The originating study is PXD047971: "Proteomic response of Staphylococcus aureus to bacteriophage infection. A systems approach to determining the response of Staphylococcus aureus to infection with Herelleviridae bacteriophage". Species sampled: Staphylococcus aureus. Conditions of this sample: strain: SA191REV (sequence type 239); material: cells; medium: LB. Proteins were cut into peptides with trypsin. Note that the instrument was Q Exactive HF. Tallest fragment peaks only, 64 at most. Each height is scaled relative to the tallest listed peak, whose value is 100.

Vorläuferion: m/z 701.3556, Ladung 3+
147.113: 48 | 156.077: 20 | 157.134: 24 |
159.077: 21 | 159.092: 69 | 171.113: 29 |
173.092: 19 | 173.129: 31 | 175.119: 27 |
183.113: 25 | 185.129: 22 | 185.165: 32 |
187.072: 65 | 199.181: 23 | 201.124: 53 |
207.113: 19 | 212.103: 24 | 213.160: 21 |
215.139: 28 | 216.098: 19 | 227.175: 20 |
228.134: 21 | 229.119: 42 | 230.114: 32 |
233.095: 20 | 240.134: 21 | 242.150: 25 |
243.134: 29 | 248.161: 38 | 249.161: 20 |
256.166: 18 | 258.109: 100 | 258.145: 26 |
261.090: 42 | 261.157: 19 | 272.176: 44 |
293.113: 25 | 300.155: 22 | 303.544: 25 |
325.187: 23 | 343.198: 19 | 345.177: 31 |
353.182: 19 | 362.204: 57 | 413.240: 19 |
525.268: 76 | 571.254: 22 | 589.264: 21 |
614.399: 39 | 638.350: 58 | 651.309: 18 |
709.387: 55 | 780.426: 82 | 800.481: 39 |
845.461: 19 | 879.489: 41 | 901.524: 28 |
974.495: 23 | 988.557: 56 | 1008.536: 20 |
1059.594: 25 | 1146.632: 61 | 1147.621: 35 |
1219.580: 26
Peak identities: 258.109 b3; 780.426 y7; 525.268 y4; 187.072 b2; 638.350 y5; 362.204 y3; 709.387 y6; 147.113 y1; 879.489 y8; 248.161 y2; 230.114 a3; 345.177 y3-NH3; 242.150 int. VAA; 300.155 int. DAL; 571.254 b6-H2O; 589.264 b6; 159.077 a2; 1008.536 y9; 343.198 int. IGTA; 173.092 y3-NH3^2; 353.182 b4-H2O; 256.166 int. AAL
Putative IDs:
- ADALSMIGTAYEVAALYNTK - almost certain, 99%
PTMs: none; Elemental formula: C93H148N22O31S; Precursor error: +2.3 ppm; Share of listed intensity explained: 42%; Cleavages seen: 12 of 19; Residues whose order the peaks leave open: A1-D2, L4-M6, I7-Y11